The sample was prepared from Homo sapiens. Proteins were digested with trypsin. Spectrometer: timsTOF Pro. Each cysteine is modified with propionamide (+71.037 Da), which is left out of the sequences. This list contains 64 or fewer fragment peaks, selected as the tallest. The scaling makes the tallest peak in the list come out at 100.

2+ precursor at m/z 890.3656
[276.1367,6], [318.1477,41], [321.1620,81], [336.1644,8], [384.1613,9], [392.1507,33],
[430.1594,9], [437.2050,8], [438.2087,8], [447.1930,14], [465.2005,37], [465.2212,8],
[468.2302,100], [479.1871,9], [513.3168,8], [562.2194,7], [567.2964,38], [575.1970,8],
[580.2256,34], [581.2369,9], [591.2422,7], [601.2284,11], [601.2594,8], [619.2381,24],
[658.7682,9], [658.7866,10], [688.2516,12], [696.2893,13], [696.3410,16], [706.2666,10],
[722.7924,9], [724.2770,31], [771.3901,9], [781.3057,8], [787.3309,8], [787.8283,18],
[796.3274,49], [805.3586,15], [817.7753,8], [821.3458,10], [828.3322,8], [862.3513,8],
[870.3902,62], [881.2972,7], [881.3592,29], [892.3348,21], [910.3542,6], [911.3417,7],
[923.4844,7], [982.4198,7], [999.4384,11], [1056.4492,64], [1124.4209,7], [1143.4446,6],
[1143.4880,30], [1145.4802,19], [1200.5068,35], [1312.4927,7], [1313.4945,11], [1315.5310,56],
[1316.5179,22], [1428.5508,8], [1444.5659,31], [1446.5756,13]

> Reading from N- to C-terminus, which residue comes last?
Lysine, i.e. K.

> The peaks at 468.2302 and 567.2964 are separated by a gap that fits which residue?
Spacing 99.0662 -> valine (V), residue mass 99.0684.

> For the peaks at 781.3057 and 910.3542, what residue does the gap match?
Spacing 129.0485 -> glutamate (E), residue mass 129.0426.

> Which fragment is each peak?
321.1620 = y2, 468.2302 = y3, 567.2964 = y4, 696.3410 = y5, 870.3902 = y6, 999.4384 = y7, 1056.4492 = y8, 1143.4880 = y9, 1200.5068 = y10, 1315.5310 = y11, 1444.5659 = y12, 722.7924 = y12 2+, 796.3274 = y13 2+, 465.2005 = b4, 580.2256 = b5, 724.2770 = b7, 781.3057 = b8, 910.3542 = b9, 1312.4927 = b12, 982.4198 = y7-NH3, 787.3309 = y13-H2O 2+, 318.1477 = b3-H2O, 447.1930 = b4-H2O, 562.2194 = b5-H2O, 619.2381 = b6-H2O, 706.2666 = b7-H2O, 892.3348 = b9-H2O, 437.2050 = a4, 696.2893 = a7, 881.3592 = parent-H2O 2+, 1313.4945 = b12 isotope

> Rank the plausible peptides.
TSFEDGSGECEVFCK
Reliability: almost certain, 99%